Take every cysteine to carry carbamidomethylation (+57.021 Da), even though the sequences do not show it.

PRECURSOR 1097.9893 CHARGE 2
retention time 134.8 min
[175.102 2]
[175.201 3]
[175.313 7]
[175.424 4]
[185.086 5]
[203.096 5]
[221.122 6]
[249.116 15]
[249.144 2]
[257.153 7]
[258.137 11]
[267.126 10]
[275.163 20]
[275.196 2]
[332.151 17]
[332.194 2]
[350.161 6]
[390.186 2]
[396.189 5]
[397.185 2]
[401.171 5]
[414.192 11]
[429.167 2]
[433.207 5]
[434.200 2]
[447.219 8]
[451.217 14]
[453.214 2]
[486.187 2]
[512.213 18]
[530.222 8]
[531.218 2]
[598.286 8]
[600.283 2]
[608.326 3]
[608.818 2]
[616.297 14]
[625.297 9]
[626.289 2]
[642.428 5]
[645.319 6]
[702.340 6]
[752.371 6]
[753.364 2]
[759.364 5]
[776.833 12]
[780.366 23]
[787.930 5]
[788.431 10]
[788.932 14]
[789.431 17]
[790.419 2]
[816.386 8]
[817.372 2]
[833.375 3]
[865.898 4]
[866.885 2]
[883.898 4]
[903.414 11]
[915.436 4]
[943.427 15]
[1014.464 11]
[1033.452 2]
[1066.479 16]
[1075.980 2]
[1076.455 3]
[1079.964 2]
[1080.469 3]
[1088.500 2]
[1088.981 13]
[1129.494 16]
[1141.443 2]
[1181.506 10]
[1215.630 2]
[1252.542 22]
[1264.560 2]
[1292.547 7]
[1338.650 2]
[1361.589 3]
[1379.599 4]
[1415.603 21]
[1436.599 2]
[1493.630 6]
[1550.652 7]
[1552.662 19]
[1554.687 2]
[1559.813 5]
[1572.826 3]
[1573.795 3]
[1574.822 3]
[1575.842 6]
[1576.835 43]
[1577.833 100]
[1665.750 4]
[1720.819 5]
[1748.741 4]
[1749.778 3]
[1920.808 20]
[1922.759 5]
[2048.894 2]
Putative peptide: [-17.0265]-QGPYTLHYADYSGGGPTGDQK
Assignment confidence: 0.99
Runners-up: none
Chemical formula: C97H135N25O34
Precursor error: +1.7 ppm
Backbone bonds with an ion: 14 of 20
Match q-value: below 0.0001
Neutral mass: 2193.964 Da
Order not fixed by the main ion series: Q1-Y4, P16-T17, G18-D19, Q20-K21
Peak labels:
447.22,y4
512.21,b5-H2O
530.22,b5
625.30,b6-H2O
645.32,y6
702.34,y7
752.37,a7
759.36,y8
776.83,y15 2+
780.37,b7
816.39,y9
833.38,y16 2+
883.90,y17 2+
903.41,y10
915.44,a8
943.43,b8
1014.46,b9
1066.48,y11
1088.98,prec-H2O 2+
1129.49,b10
1181.51,y12
1252.54,y13
1264.56,a11
1292.55,b11
1361.59,b12-H2O
1379.60,b12
1415.60,y14
1436.60,b13
1493.63,b14
1550.65,b15
1552.66,y15
1665.75,y16
1748.74,b17
1749.78,y17-NH3
1920.81,b19

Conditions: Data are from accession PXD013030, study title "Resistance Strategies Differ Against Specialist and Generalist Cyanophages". Sample details: organism: Synechococcus; treatment: cyanophage infection. Digestion was done with trypsin. For these measurements the instrument was Q Exactive and fragmentation was done by HCD.